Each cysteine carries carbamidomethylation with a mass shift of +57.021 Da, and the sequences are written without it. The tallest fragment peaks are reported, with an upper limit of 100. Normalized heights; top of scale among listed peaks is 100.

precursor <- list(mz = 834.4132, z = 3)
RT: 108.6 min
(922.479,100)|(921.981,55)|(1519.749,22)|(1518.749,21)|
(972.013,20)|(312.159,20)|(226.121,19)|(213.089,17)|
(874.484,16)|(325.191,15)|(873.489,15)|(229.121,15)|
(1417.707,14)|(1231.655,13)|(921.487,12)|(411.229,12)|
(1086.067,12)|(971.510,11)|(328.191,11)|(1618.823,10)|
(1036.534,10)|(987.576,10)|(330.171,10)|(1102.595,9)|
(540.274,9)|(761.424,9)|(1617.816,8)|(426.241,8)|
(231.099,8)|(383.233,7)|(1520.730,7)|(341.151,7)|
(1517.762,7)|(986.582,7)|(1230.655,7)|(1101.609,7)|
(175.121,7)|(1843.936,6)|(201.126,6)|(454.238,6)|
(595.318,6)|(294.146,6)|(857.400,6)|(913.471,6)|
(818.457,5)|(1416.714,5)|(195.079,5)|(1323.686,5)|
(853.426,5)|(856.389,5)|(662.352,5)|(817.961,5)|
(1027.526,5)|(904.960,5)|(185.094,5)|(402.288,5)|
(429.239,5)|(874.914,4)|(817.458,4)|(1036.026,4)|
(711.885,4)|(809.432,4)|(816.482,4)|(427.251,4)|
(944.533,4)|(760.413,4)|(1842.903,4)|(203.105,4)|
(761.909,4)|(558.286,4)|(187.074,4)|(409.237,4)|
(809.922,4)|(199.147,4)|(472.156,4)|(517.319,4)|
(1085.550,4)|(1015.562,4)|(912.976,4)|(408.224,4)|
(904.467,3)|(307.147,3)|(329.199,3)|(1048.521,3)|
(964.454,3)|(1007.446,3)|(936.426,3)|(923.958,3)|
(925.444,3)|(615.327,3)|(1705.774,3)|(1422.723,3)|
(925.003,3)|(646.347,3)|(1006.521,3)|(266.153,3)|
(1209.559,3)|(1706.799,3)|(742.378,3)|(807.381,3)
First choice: DAIPENLPPLTADFAEDKDVCK(+43.01)
Certainty: 35%
Other candidates: nothing close
Assigned peaks:
| m/z | ion |
|---|---|
| 922.479 | y16-H2O(2+) |
| 1843.936 | y16-H2O |
| 874.914 | y15(2+) |
| 187.074 | b2 |
| 1007.446 | y8 |
| 936.426 | y7 |
| 807.381 | y6 |

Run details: Origin (species): Homo sapiens. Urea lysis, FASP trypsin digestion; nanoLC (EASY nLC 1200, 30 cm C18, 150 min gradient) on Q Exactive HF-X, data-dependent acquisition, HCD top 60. Recorded for this sample: strain: HK-2; material: cells; treatment: sodium oxalate. Protein digestion was performed with trypsin. Tandem mass spectra were obtained by HCD.